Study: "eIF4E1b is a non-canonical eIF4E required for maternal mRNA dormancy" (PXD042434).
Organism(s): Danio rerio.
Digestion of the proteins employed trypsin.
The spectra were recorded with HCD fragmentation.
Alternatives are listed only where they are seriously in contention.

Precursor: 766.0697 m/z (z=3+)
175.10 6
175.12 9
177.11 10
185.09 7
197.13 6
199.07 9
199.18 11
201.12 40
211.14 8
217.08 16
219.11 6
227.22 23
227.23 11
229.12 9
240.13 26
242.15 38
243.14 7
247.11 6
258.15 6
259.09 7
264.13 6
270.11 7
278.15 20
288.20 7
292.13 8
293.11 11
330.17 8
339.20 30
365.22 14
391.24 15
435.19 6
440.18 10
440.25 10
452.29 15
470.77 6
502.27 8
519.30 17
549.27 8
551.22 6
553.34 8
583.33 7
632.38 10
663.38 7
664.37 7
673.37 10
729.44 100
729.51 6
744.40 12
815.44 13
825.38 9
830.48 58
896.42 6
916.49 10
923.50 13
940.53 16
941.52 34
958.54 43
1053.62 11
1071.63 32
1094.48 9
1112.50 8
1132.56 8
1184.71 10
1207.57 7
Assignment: GSLQYEFASEILQTPIQLMK (prob. 50%); or GSLQYEFASEILQTPLQLMK (prob. 50%)
Observed mass: 2295.187 Da
Fragment assignments, taking the likeliest candidate: 278.15 = y2; 391.24 = y3; 519.30 = y4; 632.38 = y5; 729.44 = y6; 365.22 = y6++; 830.48 = y7; 958.54 = y8; 1071.63 = y9; 1184.71 = y10; 258.15 = b3; 549.27 = b5; 825.38 = b7; 896.42 = b8; 1112.50 = b10; 502.27 = y4-NH3; 940.53 = y8-H2O; 941.52 = y8-NH3; 470.77 = y8-H2O++; 1053.62 = y9-H2O; 240.13 = b3-H2O; 1094.48 = b10-H2O; 1207.57 = b11-H2O; 199.07 = internal SE-H2O; 201.12 = internal SL; 211.14 = internal PI; 217.08 = internal SE; 219.11 = internal FA; 242.15 = internal LQ; 243.14 = internal EI; 264.13 = internal QY-CO; 292.13 = internal QY; 293.11 = internal YE; 330.17 = internal SEI; 339.20 = internal PIQ; 435.19 = internal EFAS; 440.18 = internal YEF; 440.25 = internal LQTP; 452.29 = internal PIQL; 583.33 = internal PIQLM